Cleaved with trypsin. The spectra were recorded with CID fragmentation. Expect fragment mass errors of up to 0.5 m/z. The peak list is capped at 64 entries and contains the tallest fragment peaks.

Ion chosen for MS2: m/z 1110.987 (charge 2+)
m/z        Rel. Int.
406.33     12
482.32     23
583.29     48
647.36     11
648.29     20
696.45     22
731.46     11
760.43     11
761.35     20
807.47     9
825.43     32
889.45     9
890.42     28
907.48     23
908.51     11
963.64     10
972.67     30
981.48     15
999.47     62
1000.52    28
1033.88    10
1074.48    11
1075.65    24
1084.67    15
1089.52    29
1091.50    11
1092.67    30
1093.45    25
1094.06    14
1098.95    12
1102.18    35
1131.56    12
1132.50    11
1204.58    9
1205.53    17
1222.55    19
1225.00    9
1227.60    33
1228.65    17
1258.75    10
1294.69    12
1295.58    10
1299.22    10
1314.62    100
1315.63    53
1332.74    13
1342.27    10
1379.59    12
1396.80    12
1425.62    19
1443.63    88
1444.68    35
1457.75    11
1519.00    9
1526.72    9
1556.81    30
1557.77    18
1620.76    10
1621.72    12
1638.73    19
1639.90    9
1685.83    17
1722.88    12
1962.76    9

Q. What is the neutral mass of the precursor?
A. 2219.959 Da, calculated as (m/z − 1.00728) × 2.

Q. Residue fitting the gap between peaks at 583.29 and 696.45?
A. The gap is 113.16, which matches leucine or isoleucine (L/I), residue mass 113.08.

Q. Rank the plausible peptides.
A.
  QMFEELESDLC(pam)EITGYDK, strong, 90%

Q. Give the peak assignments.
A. y4 482.32, y5 583.29, b5-H2O 647.36, b5-NH3 648.29, y6 696.45, b6-H2O 760.43, b6-NH3 761.35, y7-H2O 807.47, y7 825.43, b7-H2O 889.45, b7-NH3 890.42, b7 907.48, b7 isotope 908.51, y8-H2O or y16^2 981.48, y8 999.47, y8 isotope 1000.52, b9-H2O 1091.50, parent-H2O^2 1102.18, b10-H2O 1204.58, b10-NH3 1205.53, b10 1222.55, y10 1227.60, y10 isotope 1228.65, y11 1314.62, y11 isotope 1315.63, b11-NH3 1379.59, y12-H2O 1425.62, y12 1443.63, y12 isotope 1444.68, y13 1556.81, y13 isotope 1557.77, b13-H2O 1620.76, b13-NH3 1621.72, b13 1638.73, b13 isotope 1639.90, y14 1685.83

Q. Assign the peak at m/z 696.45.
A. The signal at m/z 696.45 corresponds to y6, namely the last 6 residues (ITGYDK), charge 1+.

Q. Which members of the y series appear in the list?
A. y4, y5, y6, y7, y8, y10, y11, y12, y13 and y14.

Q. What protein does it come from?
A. glycine dehydrogenase (aminomethyl-transferring) (CGI_10021361, K1RG52), residues 610 to 627.

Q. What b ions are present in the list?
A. b7, b10 and b13.